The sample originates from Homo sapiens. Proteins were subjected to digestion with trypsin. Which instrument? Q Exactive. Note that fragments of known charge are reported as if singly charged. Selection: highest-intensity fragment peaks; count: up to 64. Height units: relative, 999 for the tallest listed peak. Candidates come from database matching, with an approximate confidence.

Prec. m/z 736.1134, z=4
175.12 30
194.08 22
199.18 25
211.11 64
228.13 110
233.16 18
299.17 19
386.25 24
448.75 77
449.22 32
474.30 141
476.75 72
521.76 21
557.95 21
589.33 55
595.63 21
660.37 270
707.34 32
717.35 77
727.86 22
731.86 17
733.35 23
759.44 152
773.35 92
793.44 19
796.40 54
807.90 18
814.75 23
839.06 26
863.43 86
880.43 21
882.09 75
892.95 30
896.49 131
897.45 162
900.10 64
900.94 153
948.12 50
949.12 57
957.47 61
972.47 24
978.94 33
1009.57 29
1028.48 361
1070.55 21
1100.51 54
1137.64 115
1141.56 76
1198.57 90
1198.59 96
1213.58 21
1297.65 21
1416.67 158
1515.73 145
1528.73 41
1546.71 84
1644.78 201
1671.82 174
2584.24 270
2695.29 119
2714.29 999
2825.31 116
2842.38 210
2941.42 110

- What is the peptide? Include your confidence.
  VQAERPDTMLGVVC[+305.0682]GALHVADVSLR
Reliability: probable

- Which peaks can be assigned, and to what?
  2714.29 = y_23, 1028.48 = b_9, 660.37 = y_6, 2842.38 = y_24, 1644.78 = y_13, 897.45 = b_8, 900.94 = y_15^2+, 759.44 = y_7, 474.30 = y_4, 896.49 = y_8, 2825.31 = y_24-17, 1137.64 = y_11, 228.13 = b_2, 2941.42 = precursor, 1198.59 = b_11, 773.35 = y_12^2+, 863.43 = y_14-18^2+, 448.75 = y_8^2+, 1141.56 = b_10, 211.11 = b_2-17, 957.47 = y_16^2+, 589.33 = y_5, 796.40 = b_7, 948.12 = y_24^3+, 449.22 = b_8^2+, 175.12 = y_1, 1009.57 = y_9, 1297.65 = b_12, 880.43 = b_8-17, 299.17 = b_3, 731.86 = precursor-17^4+